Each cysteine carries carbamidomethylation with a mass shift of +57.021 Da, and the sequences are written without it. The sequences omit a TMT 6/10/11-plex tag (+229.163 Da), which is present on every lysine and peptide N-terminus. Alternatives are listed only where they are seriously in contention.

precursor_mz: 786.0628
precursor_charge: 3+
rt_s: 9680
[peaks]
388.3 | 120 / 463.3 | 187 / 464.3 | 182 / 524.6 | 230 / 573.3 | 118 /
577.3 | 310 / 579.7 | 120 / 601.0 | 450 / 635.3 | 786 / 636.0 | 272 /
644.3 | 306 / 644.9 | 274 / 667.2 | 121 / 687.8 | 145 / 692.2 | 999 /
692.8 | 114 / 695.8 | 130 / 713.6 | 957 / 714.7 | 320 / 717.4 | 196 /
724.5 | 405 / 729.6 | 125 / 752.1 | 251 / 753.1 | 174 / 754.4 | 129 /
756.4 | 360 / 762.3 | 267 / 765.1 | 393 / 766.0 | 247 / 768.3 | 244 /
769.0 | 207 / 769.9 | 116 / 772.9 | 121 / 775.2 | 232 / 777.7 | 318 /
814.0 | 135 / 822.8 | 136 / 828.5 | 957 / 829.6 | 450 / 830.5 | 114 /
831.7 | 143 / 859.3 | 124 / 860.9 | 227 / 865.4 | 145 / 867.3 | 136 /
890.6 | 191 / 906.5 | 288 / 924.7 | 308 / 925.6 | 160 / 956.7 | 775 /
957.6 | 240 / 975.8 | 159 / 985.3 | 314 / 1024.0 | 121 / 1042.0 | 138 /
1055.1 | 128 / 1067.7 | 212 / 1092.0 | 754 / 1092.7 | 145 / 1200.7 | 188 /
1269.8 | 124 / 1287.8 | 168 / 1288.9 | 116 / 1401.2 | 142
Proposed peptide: SFIAEFM(ox)ESLQDPDLNVR - 99%
PTMs: oxidation on M7; Formula: C101[13C]4H163N24[15N]O34S; Bonds covered: 11 of 17; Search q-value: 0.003; Species: Mus musculus; Measured neutral mass: 2355.167 Da
Fragment assignments:
y_3: 388.3
b_3: 577.3
b_9++: 644.3
b_10-H2O++: 692.2
y_6: 713.6
y_6 iso1: 714.7
b_11++: 765.1
b_5: 777.7
b_12++: 822.8
y_7: 828.5
y_7 iso1: 829.6
y_15++: 890.6
b_6: 924.7
b_6 iso1: 925.6
y_8: 956.7
y_8 iso1: 957.6
b_15++: 985.3
b_16++: 1042.0
b_17++: 1092.0
b_8: 1200.7
b_9: 1287.8
b_9 iso1: 1288.9

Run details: Species sampled: Mus musculus. Sample details: strain: Diversity Outbred; material: heart; mixed in run: 10 mice of ages 6, 12 and 18 months, both sexes. Protein cleavage by trypsin. Measured on Orbitrap Fusion (CID). Fragment masses are of low resolution, good to about 0.5 m/z.